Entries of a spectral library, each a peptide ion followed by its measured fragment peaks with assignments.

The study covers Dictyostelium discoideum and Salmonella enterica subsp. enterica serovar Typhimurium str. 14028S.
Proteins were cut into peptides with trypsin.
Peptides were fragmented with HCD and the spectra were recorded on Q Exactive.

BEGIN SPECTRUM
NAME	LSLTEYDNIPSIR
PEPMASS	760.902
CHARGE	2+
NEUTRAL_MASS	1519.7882
120.081 | 0.09; 129.102 | 0.08; 136.075 | 0.13 [imm(Y)]; 143.117 | 0.16; 147.112 | 0.06; 159.092 | 0.14
159.112 | 0.17; 173.128 | 0.21 [a_2]; 175.119 | 0.14 [y_1]; 183.112 | 0.07 [b_2-H2O]; 197.127 | 0.10 [internal LT-H2O]; 201.123 | 0.23 [b_2]
215.138 | 0.12 [internal LT]; 231.097 | 0.11 [internal TE]; 233.127 | 0.14; 284.158 | 0.08 [internal SLT-H2O]; 285.155 | 0.29; 296.195 | 0.15 [b_3-H2O]
302.170 | 0.06 [internal SLT]; 316.149 | 0.06; 326.169 | 0.08; 375.234 | 0.06 [y_3]; 389.179 | 0.07; 397.243 | 0.07 [b_4-H2O]
398.239 | 0.14; 413.201 | 0.08; 455.258 | 0.09 [y_4-NH3]; 472.286 | 1.00 [y_4]; 585.366 | 0.09 [y_5]; 699.413 | 0.28 [y_6]
814.438 | 0.32 [y_7]; 873.435 | 0.06; 944.466 | 0.06; 977.500 | 0.64 [y_8]; 1008.560 | 0.08; 1009.573 | 0.19
1091.525 | 0.06; 1106.543 | 0.40 [y_9]; 1207.589 | 0.43 [y_10]; 1320.653 | 0.06
END SPECTRUM
P(correct): 0.99

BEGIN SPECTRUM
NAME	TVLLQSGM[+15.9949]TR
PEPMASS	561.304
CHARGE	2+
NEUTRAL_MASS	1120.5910
101.071 | 0.12 [imm(Q)]; 102.055 | 0.11; 110.071 | 0.12; 120.081 | 0.12; 129.102 | 0.38; 130.086 | 0.07
136.075 | 0.31; 141.101 | 0.08; 147.112 | 0.26; 159.076 | 0.10; 173.092 | 0.25; 173.128 | 0.81 [a_2]
175.119 | 0.37 [y_1]; 187.144 | 0.08; 199.180 | 0.12; 201.086 | 0.11; 201.123 | 1.00 [b_2]; 210.024 | 0.08
216.098 | 0.12 [internal QS]; 217.116 | 0.47; 231.096 | 0.13; 235.107 | 0.33; 244.164 | 0.07; 249.158 | 0.09
314.206 | 0.36 [b_3]; 339.157 | 0.08 [y_6-H2O 2+]; 480.221 | 0.07 [y_4]; 503.255 | 0.12 [y_5-CH4SO]; 567.246 | 0.21 [y_5]; 631.312 | 0.13 [y_6-CH4SO]
692.329 | 0.08; 695.311 | 0.41 [y_6]; 731.352 | 0.10; 744.396 | 0.13 [y_7-CH4SO]; 745.382 | 0.07; 773.373 | 0.09
808.391 | 0.32 [y_7]; 856.435 | 0.09; 857.470 | 0.33; 921.470 | 0.25 [y_8]
END SPECTRUM
P(correct): 0.99

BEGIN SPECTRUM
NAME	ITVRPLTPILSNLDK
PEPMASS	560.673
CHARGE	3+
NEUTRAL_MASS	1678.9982
120.081 | 0.61; 129.102 | 0.21 [y_1-H2O]; 130.085 | 0.18 [y_1-NH3]; 132.081 | 0.15; 133.086 | 0.15; 136.076 | 0.24
143.118 | 0.49; 147.112 | 0.46 [y_1]; 160.042 | 0.15; 175.119 | 0.40; 178.052 | 0.64; 183.149 | 0.79
187.143 | 0.21 [a_2]; 199.180 | 0.24; 211.143 | 0.19; 215.138 | 0.17 [b_2]; 216.113 | 0.23; 244.107 | 0.44
256.201 | 0.19; 262.139 | 0.45 [y_2]; 359.131 | 0.49; 391.244 | 0.15 [b_7 2+]; 450.262 | 0.39 [y_8 2+]; 492.258 | 0.23
576.293 | 0.49 [y_5]; 584.346 | 0.49; 648.342 | 0.48; 689.384 | 1.00 [y_6]; 697.430 | 0.25; 733.434 | 0.20 [y_13 2+]
737.469 | 0.19; 761.434 | 0.23; 763.472 | 0.25 [b_7-H2O]; 781.493 | 0.86 [b_7]; 783.959 | 0.46 [y_14 2+]; 804.464 | 0.20
812.457 | 0.18; 835.477 | 0.21; 876.451 | 0.24; 899.517 | 0.24 [y_8]
END SPECTRUM
P(correct): 0.99

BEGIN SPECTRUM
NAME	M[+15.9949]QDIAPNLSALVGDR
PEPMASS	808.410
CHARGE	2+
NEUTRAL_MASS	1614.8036
101.071 | 0.04 [imm(Q)]; 110.071 | 0.02; 115.732 | 0.03; 120.081 | 0.06; 123.625 | 0.02; 129.102 | 0.03
136.075 | 0.08; 147.112 | 0.03; 159.091 | 0.14; 165.069 | 0.14; 175.118 | 0.09 [y_1]; 212.101 | 0.05 [b_2-CH4SO]
244.093 | 0.02 [internal QD]; 253.092 | 0.02; 259.074 | 0.07 [b_2-NH3]; 276.099 | 0.23 [b_2]; 282.072 | 0.02; 327.129 | 0.03 [b_3-CH4SO]
347.166 | 0.03 [y_3]; 373.115 | 0.03 [b_3-H2O]; 391.126 | 0.39 [b_3]; 411.184 | 0.03; 446.235 | 0.03 [y_4]; 462.160 | 0.02
476.215 | 0.13 [a_4]; 504.211 | 0.17 [b_4]; 521.285 | 0.03 [y_10 2+]; 557.238 | 0.02 [b_5-H2O]; 575.244 | 0.10 [b_5]; 630.355 | 0.02 [y_6]
717.383 | 0.07 [y_7]; 790.376 | 0.04; 830.467 | 0.02 [y_8]; 944.504 | 0.03 [y_9]; 1024.541 | 0.02 [y_10-NH3]; 1041.566 | 1.00 [y_10]
1112.602 | 0.49 [y_11]; 1225.688 | 0.12 [y_12]; 1340.722 | 0.14 [y_13]; 1341.699 | 0.03
END SPECTRUM
P(correct): 0.99